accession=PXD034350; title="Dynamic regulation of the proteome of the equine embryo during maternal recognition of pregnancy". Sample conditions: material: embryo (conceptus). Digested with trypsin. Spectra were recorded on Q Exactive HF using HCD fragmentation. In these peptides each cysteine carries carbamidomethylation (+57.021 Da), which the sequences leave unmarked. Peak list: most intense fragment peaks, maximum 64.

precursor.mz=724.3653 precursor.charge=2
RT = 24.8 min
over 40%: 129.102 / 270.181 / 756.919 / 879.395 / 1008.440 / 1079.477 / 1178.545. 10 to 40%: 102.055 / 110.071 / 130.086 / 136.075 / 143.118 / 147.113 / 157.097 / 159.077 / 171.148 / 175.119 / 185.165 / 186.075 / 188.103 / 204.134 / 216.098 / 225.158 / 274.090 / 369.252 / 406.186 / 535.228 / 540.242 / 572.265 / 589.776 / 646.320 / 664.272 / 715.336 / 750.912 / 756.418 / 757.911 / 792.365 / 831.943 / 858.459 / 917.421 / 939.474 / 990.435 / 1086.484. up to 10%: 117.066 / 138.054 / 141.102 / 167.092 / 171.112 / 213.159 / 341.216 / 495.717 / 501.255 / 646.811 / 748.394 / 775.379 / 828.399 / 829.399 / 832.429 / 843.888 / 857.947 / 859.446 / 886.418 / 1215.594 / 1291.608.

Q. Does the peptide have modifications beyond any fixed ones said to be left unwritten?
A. None to report.

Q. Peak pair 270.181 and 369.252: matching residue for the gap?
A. Gap 99.071: valine (V), residue mass 99.068.

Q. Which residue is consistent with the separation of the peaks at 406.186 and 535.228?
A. The residue mass of glutamate (E) is 129.043, which matches the gap of 129.042.

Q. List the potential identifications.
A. GVIVAESKEEACR
How sure: 99%

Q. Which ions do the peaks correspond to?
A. 102.055 is imm. E | 129.102 is a(2) | 143.118 is int. VA-CO | 157.097 is b(2) | 171.112 is int. VA | 175.119 is y(1) | 185.165 is int. VI-CO | 213.159 is int. VI | 270.181 is b(3) | 369.252 is b(4) | 406.186 is y(3) | 495.717 is y(8)-H2O^2+ | 535.228 is y(4) | 540.242 is y(9)^2+ | 589.776 is y(10)^2+ | 646.320 is y(11)^2+ | 664.272 is y(5) | 792.365 is y(6) | 879.395 is y(7) | 990.435 is y(8)-H2O | 1008.440 is y(8) | 1079.477 is y(9) | 1178.545 is y(10)

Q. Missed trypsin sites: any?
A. It contains 1, located after K8.